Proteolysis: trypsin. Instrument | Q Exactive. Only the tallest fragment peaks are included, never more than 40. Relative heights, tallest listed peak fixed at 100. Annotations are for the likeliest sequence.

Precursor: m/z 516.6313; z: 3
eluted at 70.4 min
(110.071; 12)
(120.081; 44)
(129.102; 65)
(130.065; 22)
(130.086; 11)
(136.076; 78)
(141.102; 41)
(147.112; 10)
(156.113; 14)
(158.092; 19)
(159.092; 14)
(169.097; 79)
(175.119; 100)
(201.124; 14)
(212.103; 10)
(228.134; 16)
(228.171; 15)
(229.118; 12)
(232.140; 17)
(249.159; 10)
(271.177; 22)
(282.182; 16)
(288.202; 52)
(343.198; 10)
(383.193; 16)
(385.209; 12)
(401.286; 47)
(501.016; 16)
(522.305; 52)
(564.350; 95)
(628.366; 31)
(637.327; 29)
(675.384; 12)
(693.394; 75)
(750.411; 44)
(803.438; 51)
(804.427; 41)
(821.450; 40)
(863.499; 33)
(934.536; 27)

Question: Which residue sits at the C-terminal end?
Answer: R, arginine.

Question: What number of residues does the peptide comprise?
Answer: Peptide length = 13 residues.

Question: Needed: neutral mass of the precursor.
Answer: Applying (m/z − 1.00728) × 3 yields 1546.872 Da.

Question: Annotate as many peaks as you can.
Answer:
175.119  y1 +R
288.202  y2 +L
401.286  y3 +L
564.350  y4 +Y
693.394  y5 +E
821.450  y6 +Q
228.171  b2 +VK
343.198  b3 +D
628.366  b6 +ITA
158.092  y1-NH3
271.177  y2-NH3
675.384  y5-H2O
803.438  y6-H2O
804.427  y6-NH3
201.124  int(DI-CO)
228.134  int(VQ)
229.118  int(DI)
136.076  immonium Y

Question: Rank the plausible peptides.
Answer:
1) VKDITAVQEYLLR (confidence 0.99)

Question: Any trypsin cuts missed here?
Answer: Cleavage was missed after K2, for a total of 1.

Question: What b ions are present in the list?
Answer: b2, b3 and b6.

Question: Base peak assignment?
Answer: Peak at m/z 175.119, assigned y1: the last residue (R), charge 1+.